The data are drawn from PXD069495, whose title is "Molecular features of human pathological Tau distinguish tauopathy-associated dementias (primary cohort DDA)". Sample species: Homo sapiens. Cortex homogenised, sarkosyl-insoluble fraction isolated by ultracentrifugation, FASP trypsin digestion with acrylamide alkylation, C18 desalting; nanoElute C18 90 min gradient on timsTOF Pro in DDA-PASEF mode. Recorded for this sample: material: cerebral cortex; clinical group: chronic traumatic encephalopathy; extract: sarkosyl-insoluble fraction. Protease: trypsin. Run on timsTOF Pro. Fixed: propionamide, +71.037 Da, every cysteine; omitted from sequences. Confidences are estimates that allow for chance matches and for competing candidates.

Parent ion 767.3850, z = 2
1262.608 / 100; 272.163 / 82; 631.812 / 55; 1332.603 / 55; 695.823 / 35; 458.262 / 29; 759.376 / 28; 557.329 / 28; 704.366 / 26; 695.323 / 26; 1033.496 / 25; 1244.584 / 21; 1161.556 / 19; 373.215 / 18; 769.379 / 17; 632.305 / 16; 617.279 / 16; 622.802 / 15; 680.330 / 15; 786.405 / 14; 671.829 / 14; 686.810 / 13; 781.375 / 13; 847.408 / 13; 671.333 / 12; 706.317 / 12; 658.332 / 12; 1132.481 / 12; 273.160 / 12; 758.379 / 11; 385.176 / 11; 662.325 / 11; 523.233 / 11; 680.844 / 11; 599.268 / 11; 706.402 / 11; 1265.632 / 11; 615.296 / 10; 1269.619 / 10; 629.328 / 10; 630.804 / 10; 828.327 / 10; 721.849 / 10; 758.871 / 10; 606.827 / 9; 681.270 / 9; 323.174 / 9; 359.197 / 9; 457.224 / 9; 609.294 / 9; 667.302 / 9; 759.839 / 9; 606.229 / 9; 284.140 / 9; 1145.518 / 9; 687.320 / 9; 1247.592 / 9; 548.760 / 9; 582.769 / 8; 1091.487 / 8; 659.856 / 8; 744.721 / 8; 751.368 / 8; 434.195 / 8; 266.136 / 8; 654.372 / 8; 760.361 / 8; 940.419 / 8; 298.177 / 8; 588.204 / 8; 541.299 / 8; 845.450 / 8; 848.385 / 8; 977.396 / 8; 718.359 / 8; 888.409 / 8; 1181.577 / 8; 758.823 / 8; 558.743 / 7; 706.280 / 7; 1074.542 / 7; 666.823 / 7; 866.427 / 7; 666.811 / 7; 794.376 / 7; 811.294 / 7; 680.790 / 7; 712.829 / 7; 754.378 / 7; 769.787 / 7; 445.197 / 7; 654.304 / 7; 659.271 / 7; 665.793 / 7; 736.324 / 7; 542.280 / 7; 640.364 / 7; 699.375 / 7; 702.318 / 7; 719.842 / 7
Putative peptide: KTEVVM(+15.99)NSQQTPVG
Assignment confidence: 0.99
Chemical formula: C63H108N18O24S | Explained intensity: 39% | Backbone bonds with an ion: 9 of 13 | From protein: Paralemmin-1 (PALM, O75781) | Protein positions: 131-144 | Protein's organism: Homo sapiens | Stretches of unproven order: K1-E3, N7-S8, V13-G14
Identified fragments: 272.163 is y(3) | 298.177 is int TPV | 359.197 is b(3) | 373.215 is y(4) | 458.262 is b(4) | 557.329 is b(5) | 622.802 is b(11)-H2O^2 | 629.328 is y(6) | 631.812 is b(11)^2 | 640.364 is b(6)-CH4SO | 671.333 is b(12)-H2O^2 | 671.829 is b(12)-NH3^2 | 680.330 is b(12)^2 | 704.366 is b(6) | 758.379 is p-H2O^2 | 758.871 is p-NH3^2 | 888.409 is b(8)-NH3 | 1033.496 is b(9) | 1161.556 is b(10) | 1244.584 is b(11)-H2O | 1262.608 is b(11)